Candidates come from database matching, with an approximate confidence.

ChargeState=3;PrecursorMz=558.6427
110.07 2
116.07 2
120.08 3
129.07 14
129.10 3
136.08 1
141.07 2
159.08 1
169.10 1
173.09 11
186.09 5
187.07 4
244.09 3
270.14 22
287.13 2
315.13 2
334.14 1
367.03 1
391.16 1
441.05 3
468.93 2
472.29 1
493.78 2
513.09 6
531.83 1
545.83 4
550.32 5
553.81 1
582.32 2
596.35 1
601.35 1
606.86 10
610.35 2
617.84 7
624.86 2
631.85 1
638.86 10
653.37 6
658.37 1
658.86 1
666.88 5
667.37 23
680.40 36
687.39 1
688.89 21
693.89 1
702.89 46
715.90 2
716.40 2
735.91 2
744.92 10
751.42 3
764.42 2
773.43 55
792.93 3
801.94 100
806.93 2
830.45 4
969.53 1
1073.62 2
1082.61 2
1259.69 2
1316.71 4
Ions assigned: 120.08: immonium F, 129.07: b2+, 136.08: immonium Y, 159.08: GE-CO internal, 169.10: AP internal, 173.09: y2+, 186.09: b3+, 187.07: GE internal, 244.09: GGE internal, 270.14: y3+, 287.13: a4+, 315.13: b4+, 334.14: GEF internal, 391.16: GGEF internal, 493.78: y9++, 550.32: y10++, 596.35: y6+, 606.86: y11++, 617.84: b11++, 658.37: b12-H2O++, 658.86: b12-H2O++ M+1, 667.37: b12++, 680.40: y12++, 693.89: b13-H2O++, 702.89: b13++, 735.91: y13-H2O++, 744.92: y13++, 751.42: b14++, 764.42: y14-H2O++, 773.43: y14++, 792.93: y15-H2O++, 801.94: y15++, 830.45: y8+, 969.53: y9-NH3+, 1082.61: y10-NH3+, 1316.71: b12-NH3+
Putative peptide: AGGEFLLRYARVAPPG - 0.99
Mods: none; Chemical formula: C77H120N22O20; Monoisotopic mass: 1672.9049 Da; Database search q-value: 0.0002; From protein: N-acylglucosamine 2-epimerase (RENBP, P51606); Organism: Homo sapiens; Observed mass: 1672.906 Da

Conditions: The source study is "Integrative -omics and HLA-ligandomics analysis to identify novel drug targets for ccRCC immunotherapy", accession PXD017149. This sample is of Homo sapiens origin. Recorded for this sample: material: tumor tissue; clinical group: clear cell renal cell carcinoma; extract: HLA class II peptides (Tü39 and L243 immunoprecipitation). No digest: the peptides were measured without adding a protease. Tandem mass spectra were obtained on LTQ Orbitrap by means of HCD fragmentation.